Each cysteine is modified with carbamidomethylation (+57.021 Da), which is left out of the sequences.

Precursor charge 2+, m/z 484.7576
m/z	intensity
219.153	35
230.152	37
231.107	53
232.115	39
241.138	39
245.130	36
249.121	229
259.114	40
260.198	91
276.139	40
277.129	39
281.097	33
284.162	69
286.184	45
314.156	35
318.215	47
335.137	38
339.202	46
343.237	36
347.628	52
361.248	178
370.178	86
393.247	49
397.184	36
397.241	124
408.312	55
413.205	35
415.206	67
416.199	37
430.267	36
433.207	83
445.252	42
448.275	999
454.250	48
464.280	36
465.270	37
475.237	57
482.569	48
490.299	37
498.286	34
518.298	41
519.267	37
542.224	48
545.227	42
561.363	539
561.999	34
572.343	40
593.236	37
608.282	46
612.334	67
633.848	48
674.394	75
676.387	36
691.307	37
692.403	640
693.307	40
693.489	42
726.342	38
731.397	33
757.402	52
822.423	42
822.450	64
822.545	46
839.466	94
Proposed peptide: EFMISTLK [very high, 99%]
Modifications: none; Elemental formula: C44H73N9O13S; Monoisotopic mass: 967.5049 Da; Intensity explained: 57%; Backbone bonds with an ion: 7 of 7; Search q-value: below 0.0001; Organism: Schizosaccharomyces pombe; Precursor neutral mass: 967.501 Da
Interpreted peaks:
219.153	35	unknown
230.152	37	unknown
231.107	53	unknown
232.115	39	unknown
241.138	39	unknown
245.130	36	unknown
249.121	229	a_2
259.114	40	unknown
260.198	91	y_2
276.139	40	unknown
277.129	39	unknown
281.097	33	unknown
284.162	69	unknown
286.184	45	unknown
314.156	35	unknown
318.215	47	unknown
335.137	38	unknown
339.202	46	unknown
343.237	36	y_3-18
347.628	52	unknown
361.248	178	y_3
370.178	86	unknown
393.247	49	unknown
397.184	36	unknown
397.241	124	unknown
408.312	55	unknown
413.205	35	unknown
415.206	67	unknown
416.199	37	unknown
430.267	36	y_4-18
433.207	83	unknown
445.252	42	unknown
448.275	999	y_4
454.250	48	unknown
464.280	36	unknown
465.270	37	unknown
475.237	57	unknown
482.569	48	unknown
490.299	37	unknown
498.286	34	unknown
518.298	41	unknown
519.267	37	unknown
542.224	48	unknown
545.227	42	unknown
561.363	539	y_5
561.999	34	unknown
572.343	40	unknown
593.236	37	unknown
608.282	46	b_5
612.334	67	unknown
633.848	48	unknown
674.394	75	y_6-18
676.387	36	unknown
691.307	37	b_6-18
692.403	640	y_6
693.307	40	unknown
693.489	42	unknown
726.342	38	unknown
731.397	33	unknown
757.402	52	unknown
822.423	42	b_7
822.450	64	y_7-17
822.545	46	unknown
839.466	94	y_7

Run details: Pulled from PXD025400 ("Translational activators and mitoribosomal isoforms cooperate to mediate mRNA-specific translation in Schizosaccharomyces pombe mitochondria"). This one is from Schizosaccharomyces pombe 927. The sample: material: mitochondria; extract: anti-cMyc immunoprecipitate. The proteins underwent trypsin digestion. Tandem mass spectra were obtained on timsTOF Pro.